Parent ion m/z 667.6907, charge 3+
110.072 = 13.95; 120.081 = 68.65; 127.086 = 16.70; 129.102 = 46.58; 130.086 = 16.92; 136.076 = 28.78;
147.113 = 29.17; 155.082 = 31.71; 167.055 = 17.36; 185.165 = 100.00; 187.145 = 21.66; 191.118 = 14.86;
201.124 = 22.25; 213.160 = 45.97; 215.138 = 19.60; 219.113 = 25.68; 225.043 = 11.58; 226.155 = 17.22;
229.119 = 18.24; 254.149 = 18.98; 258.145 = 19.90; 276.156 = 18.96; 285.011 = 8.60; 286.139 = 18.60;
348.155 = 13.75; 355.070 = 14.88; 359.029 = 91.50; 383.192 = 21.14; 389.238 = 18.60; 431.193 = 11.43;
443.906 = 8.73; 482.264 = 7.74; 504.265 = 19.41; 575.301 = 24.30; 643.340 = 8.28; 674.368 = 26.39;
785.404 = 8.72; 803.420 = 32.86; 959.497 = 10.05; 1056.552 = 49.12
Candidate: LVFAETIGNPGVEVADIEK, firm, 99%
Molecular formula: C90H145N21O30 | Calculated monoisotopic mass: 2000.0466 Da | Explained intensity: 77% | Residues whose order the peaks leave open: L1-V2, F3-N9, G11-V12
Peaks accounted for: a2 185.165 | imm. F 120.081 | y10 1056.552 | y1-H2O 129.102 | b2 213.160 | y7 803.420 | int(PG) 155.082 | y1 147.113 | y6 674.368 | int(FA) 219.113 | y5 575.301 | int(VE-CO) 201.124 | int(TI-CO) 187.145 | int(PGVE) 383.192 | y2-H2O 258.145 | int(TI) 215.138 | y4 504.265 | int(PGV) 254.149 | y2 276.156 | int(GVE) 286.139 | y3 389.238 | int(VE) 229.119 | y1-NH3 130.086 | int(PG-CO) 127.086 | int(FA-CO) 191.118 | int(FAE) 348.155 | y9 959.497 | y7-H2O 785.404 | b6-H2O 643.340

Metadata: Experimental condition: material: cell pellet. The digestion used trypsin. The mass spectrometer was Q Exactive.